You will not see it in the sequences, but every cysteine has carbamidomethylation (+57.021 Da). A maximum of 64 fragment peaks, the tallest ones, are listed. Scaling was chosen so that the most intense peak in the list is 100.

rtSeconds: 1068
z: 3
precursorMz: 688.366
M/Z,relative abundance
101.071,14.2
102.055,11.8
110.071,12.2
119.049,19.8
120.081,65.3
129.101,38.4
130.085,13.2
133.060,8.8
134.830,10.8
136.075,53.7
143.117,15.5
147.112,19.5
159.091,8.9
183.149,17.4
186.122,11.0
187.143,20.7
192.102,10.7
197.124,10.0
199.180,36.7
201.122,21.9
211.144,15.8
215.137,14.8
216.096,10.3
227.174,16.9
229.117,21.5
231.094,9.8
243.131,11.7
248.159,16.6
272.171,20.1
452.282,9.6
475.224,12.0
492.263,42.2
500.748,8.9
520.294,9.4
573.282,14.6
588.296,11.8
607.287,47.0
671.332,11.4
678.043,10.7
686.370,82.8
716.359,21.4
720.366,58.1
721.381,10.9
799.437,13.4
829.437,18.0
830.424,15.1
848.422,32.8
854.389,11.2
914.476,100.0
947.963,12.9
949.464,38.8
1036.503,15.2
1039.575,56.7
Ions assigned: 101.071 immonium Q | 102.055 immonium E | 129.101 y1-18 | 130.085 y1-17 | 147.112 y1 | 248.159 y2 | 492.263 y4 | 573.282 b5 | 607.287 y5 | 686.370 b6 | 720.366 y6 | 799.437 b7 | 830.424 y7-18 | 848.422 y7 | 914.476 b8 | 949.464 y8 | 1036.503 y9
Candidate peptides:
- KLESDIIDLSTQLDTE[+14.0157]TK - 90%
Formula: C88H151N21O35
Monoisotopic mass: 2062.0681 Da
Cleavages seen: 12 of 17

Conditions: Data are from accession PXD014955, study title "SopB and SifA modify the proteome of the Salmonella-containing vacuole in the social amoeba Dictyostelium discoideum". The study covers Dictyostelium discoideum and Salmonella enterica subsp. enterica serovar Typhimurium str. 14028S. Cleavage enzyme: trypsin. The mass spectrometer used was Q Exactive, with HCD as the fragmentation method.